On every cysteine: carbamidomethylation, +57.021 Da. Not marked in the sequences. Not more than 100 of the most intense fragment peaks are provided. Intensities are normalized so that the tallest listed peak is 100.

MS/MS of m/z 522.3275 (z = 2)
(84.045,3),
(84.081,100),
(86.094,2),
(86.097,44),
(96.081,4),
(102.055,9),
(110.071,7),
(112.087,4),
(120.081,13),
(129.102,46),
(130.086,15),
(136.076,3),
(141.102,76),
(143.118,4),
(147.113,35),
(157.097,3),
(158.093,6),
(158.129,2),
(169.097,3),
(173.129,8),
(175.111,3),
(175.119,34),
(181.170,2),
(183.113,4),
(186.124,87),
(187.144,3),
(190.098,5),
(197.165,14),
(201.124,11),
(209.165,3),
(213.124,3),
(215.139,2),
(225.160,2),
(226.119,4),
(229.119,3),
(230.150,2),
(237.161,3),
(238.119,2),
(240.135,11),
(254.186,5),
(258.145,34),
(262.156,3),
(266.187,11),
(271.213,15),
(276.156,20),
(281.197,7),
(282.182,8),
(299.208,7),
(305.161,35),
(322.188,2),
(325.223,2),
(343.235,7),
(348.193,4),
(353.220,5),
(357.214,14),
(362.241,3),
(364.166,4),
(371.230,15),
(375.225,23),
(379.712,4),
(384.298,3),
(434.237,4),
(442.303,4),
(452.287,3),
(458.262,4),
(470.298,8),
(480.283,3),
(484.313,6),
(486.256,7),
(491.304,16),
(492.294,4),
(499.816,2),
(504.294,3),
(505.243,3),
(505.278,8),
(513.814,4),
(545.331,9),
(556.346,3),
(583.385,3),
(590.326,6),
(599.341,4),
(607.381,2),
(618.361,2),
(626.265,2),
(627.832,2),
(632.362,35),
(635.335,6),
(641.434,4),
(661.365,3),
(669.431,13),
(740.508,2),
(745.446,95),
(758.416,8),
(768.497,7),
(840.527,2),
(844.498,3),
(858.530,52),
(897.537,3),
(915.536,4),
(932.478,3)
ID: no peptide assigned

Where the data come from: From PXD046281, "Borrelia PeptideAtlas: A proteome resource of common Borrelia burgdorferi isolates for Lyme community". Species: Borreliella burgdorferi. Sample conditions: run type: fraction series; strain: B31-5A4; extract: total proteome, high pH reversed-phase fractionation; fraction: fraction 2.